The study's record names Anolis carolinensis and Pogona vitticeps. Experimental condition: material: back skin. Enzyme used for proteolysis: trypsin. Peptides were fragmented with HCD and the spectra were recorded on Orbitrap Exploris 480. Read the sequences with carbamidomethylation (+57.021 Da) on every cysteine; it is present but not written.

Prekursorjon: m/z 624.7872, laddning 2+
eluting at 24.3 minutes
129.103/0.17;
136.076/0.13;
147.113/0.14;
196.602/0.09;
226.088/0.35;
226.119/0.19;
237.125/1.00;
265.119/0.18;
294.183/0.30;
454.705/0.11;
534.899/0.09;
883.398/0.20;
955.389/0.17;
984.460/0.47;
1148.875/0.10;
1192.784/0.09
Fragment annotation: 129.103 is y1-H2O+, 136.076 is Y immonium, 147.113 is y1+, 237.125 is a2+, 265.119 is b2+, 294.183 is y2+, 883.398 is y7+, 955.389 is b8+, 984.460 is y8+
Proposed peptide: TYTCDAKDFK
Confidence: strong
Molecular formula: C54H81N13O19S
Precursor mass error: +8.5 ppm
Matched intensity: 73%
Backbone bonds with an ion: 4 of 9
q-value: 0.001
Species: Pogona vitticeps
Precursor neutral mass: 1247.560 Da